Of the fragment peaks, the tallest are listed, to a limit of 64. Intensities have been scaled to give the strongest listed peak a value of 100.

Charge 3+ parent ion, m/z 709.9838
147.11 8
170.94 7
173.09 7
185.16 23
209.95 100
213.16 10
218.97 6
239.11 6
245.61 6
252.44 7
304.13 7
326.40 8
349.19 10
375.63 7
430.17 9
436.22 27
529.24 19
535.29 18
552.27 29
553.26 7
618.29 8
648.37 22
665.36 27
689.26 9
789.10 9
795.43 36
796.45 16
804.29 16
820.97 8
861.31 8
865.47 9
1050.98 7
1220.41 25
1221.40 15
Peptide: HEYVC(cam)DGEDDIFLVSAMK
Confidence: 99%
Other possibilities: none
Modifications: carbamidomethylation on C5
Molecular formula: C92H138N22O32S2
Monoisotopic mass: 2126.9289 Da
Precursor mass error: +0.3 ppm
Bonds covered: 12 of 17
From protein: Endoglycoceramidase (DDB_G0270074, Q55CF6)
Location: 324-341
Measured neutral mass: 2126.930 Da
Matched peaks:
147.11 8 y1
170.94 7 ?
173.09 7 ?
185.16 23 ?
209.95 100 ?
213.16 10 ?
218.97 6 ?
239.11 6 a2
245.61 6 ?
252.44 7 ?
304.13 7 ?
326.40 8 ?
349.19 10 y3
375.63 7 ?
430.17 9 b3
436.22 27 y4
529.24 19 b4
535.29 18 y5
552.27 29 ?
553.26 7 ?
618.29 8 ?
648.37 22 y6
665.36 27 ?
689.26 9 b5
789.10 9 ?
795.43 36 y7
796.45 16 ?
804.29 16 b6
820.97 8 ?
861.31 8 b7
865.47 9 ?
1050.98 7 ?
1220.41 25 b10
1221.40 15 ?

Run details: This sample is of Dictyostelium discoideum origin. Recorded for this sample: material: culture supernatant (secretome); treatment: starvation; time: 6 h; medium: phosphate buffer-sorbitol with 100 µM CaCl2. The enzyme used for digestion was trypsin. The spectra were recorded on Q Exactive.